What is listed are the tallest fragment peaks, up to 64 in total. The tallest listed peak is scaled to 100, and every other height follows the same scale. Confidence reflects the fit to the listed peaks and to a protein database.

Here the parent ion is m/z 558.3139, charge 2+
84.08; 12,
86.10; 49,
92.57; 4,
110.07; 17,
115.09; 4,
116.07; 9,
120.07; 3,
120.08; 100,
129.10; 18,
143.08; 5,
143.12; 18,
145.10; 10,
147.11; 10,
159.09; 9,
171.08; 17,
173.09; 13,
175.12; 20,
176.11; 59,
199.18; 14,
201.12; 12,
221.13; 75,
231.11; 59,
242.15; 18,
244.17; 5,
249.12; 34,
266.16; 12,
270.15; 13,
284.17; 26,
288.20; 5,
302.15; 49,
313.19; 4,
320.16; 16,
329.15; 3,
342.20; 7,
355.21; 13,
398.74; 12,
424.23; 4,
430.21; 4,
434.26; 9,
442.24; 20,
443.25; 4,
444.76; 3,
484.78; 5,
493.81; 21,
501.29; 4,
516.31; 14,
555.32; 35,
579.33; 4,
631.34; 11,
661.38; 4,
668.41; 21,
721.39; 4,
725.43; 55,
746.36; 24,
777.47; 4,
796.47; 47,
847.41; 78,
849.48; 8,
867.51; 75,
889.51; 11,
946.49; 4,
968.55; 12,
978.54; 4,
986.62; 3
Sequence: FTAAGILSAHK
P(correct): 0.99
Modifications: none; Elemental formula: C51H82N14O14; Calculated mass: 1114.6135 Da; Precursor mass error: -0.2 ppm; Share of listed intensity explained: 68%; Cleavages seen: 10 of 10
Annotation: 147.11: y1, 284.17: y2, 355.21: y3, 442.24: y4, 555.32: y5, 668.41: y6, 725.43: y7, 796.47: y8, 398.74: y8^2, 867.51: y9, 434.26: y9^2, 968.55: y10, 484.78: y10^2, 249.12: b2, 320.16: b3, 129.10: y1-18, 266.16: y2-18, 231.11: b2-18, 302.15: b3-18, 430.21: b5-18, 221.13: a2, 115.09: internal AA-28, 143.08: internal AA, 145.10: internal TA-28, 173.09: internal TA, 201.12: internal LS, 242.15: internal AGI, 313.19: internal AAGI, 84.08: immonium K-17, 86.10: immonium L/I, 110.07: immonium H, 120.08: immonium F

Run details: The sample was obtained from Homo sapiens. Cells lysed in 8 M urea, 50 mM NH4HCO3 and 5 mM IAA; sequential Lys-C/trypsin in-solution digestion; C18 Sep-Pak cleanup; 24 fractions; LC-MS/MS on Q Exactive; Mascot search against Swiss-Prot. The sample: run type: fraction series; strain: Hep3B; material: cells; health: hepatocellular carcinoma; method: Q Exactive, data-dependent LC-MS/MS; fraction: fraction 14. The spectra were recorded with HCD fragmentation.